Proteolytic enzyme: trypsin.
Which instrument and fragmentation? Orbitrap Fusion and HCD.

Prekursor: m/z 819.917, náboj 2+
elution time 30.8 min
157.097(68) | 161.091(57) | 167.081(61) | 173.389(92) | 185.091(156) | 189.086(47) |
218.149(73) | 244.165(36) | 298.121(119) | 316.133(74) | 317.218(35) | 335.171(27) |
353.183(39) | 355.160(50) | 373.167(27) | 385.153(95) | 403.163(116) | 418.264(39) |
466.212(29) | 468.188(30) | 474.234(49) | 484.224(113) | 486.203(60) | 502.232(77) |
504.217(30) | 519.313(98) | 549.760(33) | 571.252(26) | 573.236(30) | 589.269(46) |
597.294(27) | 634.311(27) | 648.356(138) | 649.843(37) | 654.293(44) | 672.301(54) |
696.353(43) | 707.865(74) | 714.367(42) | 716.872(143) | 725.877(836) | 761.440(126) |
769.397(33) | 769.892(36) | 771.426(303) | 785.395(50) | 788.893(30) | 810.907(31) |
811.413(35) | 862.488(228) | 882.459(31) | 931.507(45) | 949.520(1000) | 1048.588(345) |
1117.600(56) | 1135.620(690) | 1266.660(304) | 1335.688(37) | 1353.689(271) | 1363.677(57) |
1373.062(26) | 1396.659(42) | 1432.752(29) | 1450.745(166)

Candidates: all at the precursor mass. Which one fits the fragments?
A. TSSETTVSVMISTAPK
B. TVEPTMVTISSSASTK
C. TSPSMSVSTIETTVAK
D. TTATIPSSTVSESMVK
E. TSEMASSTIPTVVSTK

The answer is C, TSPSMSVSTIETTVAK. Compare the matched b and y ions: 5 for A, 1 for B, 18 for C, 1 for D and 4 for E.

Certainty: high, 99%
Peak assignments: y2 +AK 218.149, y3 +V 317.218, y4 +T 418.264, y5 +T 519.313, y6 +E 648.356, y7 +I 761.440, y8 +T 862.488, y9 +S 949.520, y10 +V 1048.588, y11 +S 1135.620, y12 +M 1266.660, y13 +S 1353.689, y14 +P 1450.745, y14++ 725.877, y15++ +S 769.397, b2 +TS 189.086, b4 +PS 373.167, b5 +M 504.217, y9-H2O 931.507, y11-H2O 1117.600, y13-H2O 1335.688, y14-H2O++ 716.872, b4-H2O 355.160, b5-H2O 486.203, b6-H2O 573.236, b7-H2O 672.301, a2 161.091, parent-H2O++ 810.907, SP-CO internal 157.097, SP-H2O internal 167.081, SP internal 185.091, PSM-H2O internal 298.121, PSM internal 316.133, SPSM internal 403.163, PSMSV internal 502.232, y15++ M+1 769.892, parent-H2O++ M+1 811.413